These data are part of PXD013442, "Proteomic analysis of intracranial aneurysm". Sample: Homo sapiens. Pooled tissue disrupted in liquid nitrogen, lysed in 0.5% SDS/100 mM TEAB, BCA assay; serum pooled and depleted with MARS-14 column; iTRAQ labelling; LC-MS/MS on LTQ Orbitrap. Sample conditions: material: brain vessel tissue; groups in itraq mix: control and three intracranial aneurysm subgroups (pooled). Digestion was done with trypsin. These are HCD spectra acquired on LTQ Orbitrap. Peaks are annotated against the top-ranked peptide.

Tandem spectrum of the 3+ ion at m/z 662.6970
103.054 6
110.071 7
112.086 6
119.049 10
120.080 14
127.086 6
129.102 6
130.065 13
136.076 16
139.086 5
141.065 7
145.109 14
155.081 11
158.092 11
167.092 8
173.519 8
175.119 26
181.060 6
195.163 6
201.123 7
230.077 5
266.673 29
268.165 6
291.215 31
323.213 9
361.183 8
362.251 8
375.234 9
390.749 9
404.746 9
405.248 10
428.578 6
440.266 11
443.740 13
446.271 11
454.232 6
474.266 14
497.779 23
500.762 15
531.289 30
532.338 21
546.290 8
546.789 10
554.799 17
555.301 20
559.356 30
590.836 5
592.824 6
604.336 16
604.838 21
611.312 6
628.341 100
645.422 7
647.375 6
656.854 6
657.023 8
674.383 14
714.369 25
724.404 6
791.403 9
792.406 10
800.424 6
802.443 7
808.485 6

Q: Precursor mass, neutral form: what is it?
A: In daltons, 1985.069, from (m/z − 1.00728) × 3.

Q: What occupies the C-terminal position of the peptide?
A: The residue is arginine (R).

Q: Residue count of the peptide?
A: Length: 16 residues.

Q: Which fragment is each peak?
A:
112.086 → imm. R-NH3
145.109 → whole tag
158.092 → y1-NH3
175.119 → y1
375.234 → y3
443.740 → b6^2+
446.271 → y4
500.762 → b7^2+
559.356 → y5
592.824 → b9^2+
656.854 → b10^2+
657.023 → precursor-NH3^3+
674.383 → y6
714.369 → b11^2+
800.424 → y14^2+
802.443 → y7

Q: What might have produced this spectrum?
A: (itraq4)-LEVERDNLAQDLATVR 0.99

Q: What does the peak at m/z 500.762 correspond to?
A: m/z 500.762 = b7^2+; the first 7 residues (LEVERDN), charge 2+.

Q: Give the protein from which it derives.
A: Glial fibrillary acidic protein (GFAP, P14136), residues 137 to 152.